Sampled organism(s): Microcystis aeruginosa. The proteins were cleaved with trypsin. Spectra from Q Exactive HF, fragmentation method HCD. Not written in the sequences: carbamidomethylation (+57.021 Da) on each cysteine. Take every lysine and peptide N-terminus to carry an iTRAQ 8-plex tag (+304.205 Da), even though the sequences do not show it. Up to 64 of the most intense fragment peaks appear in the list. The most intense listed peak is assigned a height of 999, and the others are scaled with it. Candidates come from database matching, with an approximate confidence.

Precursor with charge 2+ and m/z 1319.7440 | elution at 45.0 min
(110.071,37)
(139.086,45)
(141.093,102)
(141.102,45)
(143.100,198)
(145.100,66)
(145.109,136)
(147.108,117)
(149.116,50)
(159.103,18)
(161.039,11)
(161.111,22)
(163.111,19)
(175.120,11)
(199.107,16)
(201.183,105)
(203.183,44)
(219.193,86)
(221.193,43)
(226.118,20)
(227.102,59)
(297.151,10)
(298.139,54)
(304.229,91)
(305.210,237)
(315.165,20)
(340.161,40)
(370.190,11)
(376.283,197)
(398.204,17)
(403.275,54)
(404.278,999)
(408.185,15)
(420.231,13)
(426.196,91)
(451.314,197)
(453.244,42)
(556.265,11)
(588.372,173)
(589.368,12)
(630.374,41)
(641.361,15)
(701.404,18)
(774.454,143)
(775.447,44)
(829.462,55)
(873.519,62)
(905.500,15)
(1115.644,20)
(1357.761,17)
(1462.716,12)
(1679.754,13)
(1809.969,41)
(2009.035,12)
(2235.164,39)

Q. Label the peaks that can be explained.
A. 404.278 b(1), 305.210 tag ion, 376.283 a(1), 451.314 y(1), 588.372 y(2), 774.454 y(3), 426.196 internal PEAQ, 873.519 y(4), 227.102 internal PE, 829.462 b(5), 298.139 internal PEA, 453.244 internal PQNI, 630.374 b(3), 1809.969 y(12), 340.161 internal PQN, 2235.164 y(16), 110.071 imm H, 226.118 internal QP, 1115.644 y(6), 701.404 b(4), 1357.761 y(8), 199.107 internal PE-CO, 905.500 y(12)++, 297.151 internal AQP

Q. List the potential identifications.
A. VPEAQPQNILEEIVWHK (confidence 99%)

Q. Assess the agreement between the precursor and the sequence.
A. Computed m/z 1319.7443, giving -0.2 ppm error.

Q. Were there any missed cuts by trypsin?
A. No.

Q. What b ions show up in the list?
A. b1, b3, b4 and b5.